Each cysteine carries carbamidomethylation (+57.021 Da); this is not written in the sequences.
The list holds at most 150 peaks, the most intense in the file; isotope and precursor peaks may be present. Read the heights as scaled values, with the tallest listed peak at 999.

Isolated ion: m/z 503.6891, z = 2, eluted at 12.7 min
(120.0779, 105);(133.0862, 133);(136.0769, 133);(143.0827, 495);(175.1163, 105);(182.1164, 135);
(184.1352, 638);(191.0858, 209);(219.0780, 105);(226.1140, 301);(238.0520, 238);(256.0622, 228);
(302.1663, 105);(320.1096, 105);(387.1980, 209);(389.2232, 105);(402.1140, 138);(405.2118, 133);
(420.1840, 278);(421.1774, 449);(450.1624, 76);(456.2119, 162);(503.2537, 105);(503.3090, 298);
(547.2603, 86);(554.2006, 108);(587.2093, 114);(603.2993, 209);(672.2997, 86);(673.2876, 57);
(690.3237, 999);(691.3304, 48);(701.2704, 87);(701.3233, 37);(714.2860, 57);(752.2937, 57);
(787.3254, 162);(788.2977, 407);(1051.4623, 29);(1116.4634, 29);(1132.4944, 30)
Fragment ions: 120.0779 = imm. F; 175.1163 = y(1); 191.0858 = a(2); 219.0780 = b(2); 387.1980 = y(3); 456.2119 = y(4)-H3PO4; 554.2006 = y(4); 603.2993 = y(5)-H3PO4; 690.3237 = y(6)-H3PO4; 691.3304 = y(6)-H3PO4 isotope; 701.2704 = y(5); 788.2977 = y(6)
Assignment: SMSFS[Phospho]PDR
Conf.: confident, 99%
PTMs: phosphorylation on S5
Formula: C38H60N11O17PS
Precursor error: +0.9 ppm
Share of listed intensity explained: 36%
Bonds covered: 5 of 7
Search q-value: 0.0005
Order taken from the database: S1-M2, P6-D7

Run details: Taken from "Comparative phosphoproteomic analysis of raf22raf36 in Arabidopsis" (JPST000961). The biological material was derived from Arabidopsis thaliana. The proteins were cleaved with trypsin. Data acquired on TripleTOF 5600.